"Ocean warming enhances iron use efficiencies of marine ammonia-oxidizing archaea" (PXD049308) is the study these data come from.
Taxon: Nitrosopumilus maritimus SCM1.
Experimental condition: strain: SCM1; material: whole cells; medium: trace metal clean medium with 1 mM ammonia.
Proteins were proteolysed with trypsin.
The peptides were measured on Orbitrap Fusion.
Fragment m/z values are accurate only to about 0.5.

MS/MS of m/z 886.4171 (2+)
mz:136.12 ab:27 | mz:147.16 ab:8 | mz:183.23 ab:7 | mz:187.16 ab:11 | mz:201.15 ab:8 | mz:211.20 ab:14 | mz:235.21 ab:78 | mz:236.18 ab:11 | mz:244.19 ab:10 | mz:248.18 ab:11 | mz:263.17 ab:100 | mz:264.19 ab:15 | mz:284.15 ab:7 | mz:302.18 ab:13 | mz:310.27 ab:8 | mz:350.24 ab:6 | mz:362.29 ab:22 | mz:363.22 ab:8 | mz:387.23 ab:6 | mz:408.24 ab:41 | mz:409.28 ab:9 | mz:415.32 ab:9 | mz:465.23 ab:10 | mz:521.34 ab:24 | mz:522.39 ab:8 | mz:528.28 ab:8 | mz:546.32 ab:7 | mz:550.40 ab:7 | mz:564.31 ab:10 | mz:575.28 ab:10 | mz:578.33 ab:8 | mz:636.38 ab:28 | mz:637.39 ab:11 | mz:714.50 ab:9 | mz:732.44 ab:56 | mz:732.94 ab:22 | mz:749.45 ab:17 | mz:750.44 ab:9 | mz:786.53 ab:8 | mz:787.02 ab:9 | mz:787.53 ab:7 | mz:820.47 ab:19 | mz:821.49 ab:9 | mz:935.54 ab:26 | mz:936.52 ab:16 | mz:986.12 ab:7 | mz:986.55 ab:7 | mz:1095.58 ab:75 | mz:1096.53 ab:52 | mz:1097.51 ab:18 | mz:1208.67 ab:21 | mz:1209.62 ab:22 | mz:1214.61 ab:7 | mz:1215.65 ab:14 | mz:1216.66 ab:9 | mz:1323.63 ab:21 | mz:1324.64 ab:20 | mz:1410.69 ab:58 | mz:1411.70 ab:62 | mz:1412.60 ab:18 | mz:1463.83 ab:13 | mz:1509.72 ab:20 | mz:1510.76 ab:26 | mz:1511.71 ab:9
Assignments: y1 147.16; y2 248.18; y3 408.24; y4 521.34; y5 636.38; y6 749.45; y7 820.47; y8 935.54; y9 1095.58; y10 1208.67; y11 1323.63; y12 1410.69; y13 1509.72; b2 263.17; b3 362.29; b5 564.31; y6-NH3 732.44; b5-H2O 546.32; a2 235.21; Y immonium 136.12; b3 M+1 363.22; y3 M+1 409.28; y4 M+1 522.39; y5 M+1 637.39; y6 M+1 750.44; y7 M+1 821.49; y8 M+1 936.52; y9 M+1 1096.53; y11 M+1 1324.64; y12 M+1 1411.70
Top candidate: VYVSDIC[Carbamidomethyl]DALDIC[Carbamidomethyl]TK (prob. 0.99)
Mods: carbamidomethylation on C7 and carbamidomethylation on C13 | Formula: C75H122N18O27S2 | Precursor mass error: +1.6 ppm | Intensity explained: 70% | Bonds covered: 13 of 14 | Taxon: Nitrosopumilus maritimus | Order not fixed by the main ion series: V1-Y2